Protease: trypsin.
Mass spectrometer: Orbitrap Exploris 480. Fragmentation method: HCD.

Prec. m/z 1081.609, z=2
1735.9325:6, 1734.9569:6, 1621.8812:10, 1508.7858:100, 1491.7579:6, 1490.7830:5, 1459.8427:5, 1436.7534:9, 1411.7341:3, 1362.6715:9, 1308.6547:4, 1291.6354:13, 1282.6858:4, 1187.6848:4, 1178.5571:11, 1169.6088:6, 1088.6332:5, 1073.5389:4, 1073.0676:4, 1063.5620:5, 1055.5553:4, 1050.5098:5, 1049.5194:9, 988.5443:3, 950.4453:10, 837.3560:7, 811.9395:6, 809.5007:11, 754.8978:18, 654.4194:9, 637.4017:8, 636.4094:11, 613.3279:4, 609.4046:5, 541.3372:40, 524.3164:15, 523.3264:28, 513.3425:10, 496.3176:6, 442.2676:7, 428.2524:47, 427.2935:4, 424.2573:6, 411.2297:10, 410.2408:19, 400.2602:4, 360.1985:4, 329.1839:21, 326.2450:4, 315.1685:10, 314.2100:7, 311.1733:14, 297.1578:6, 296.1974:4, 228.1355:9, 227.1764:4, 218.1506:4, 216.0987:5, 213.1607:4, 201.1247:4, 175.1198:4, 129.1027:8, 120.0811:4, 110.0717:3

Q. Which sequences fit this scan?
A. INTVLIPEINMDHIVEIAK
Estimated confidence: high

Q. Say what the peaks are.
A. 110.0717 immonium H; 129.1027 y1-H2O+; 201.1247 y2-NH3+; 213.1607 internal VL; 216.0987 internal NT; 218.1506 y2+; 227.1764 internal LI; 228.1355 b2+; 297.1578 internal NTV-H2O; 311.1733 b3-H2O+; 314.2100 y3-NH3+; 315.1685 internal NTV; 326.2450 internal VLI; 329.1839 b3+; 400.2602 a4+; 410.2408 b4-H2O+; 411.2297 b4-NH3+; 427.2935 internal TVLI; 428.2524 b4+; 442.2676 y4-H2O+; 513.3425 a5+; 523.3264 b5-H2O+; 524.3164 b5-NH3+; 541.3372 b5+; 636.4094 b6-H2O+; 637.4017 b6-NH3+; 654.4194 b6+; 754.8978 y13++; 809.5007 y7+; 1055.5553 y9+; 1169.6088 y10+; 1282.6858 y11+; 1411.7341 y12+; 1490.7830 b13+; 1491.7579 y13-NH3+; 1508.7858 y13+; 1621.8812 y14+; 1734.9569 y15+

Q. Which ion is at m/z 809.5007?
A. Peak m/z 809.5007 -> y7+: the last 7 residues (HIVEIAK), charge 1+.

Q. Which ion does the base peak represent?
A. You are looking at y13+ at m/z 1508.7858, which corresponds to the last 13 residues (PEINMDHIVEIAK), charge 1+.

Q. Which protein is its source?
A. FeMo cofactor biosynthesis protein NifB (MMP0658, Q6LZH0, Methanococcus maripaludis), residues 197 to 215.

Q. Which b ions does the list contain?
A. b2, b3, b4, b5, b6 and b13.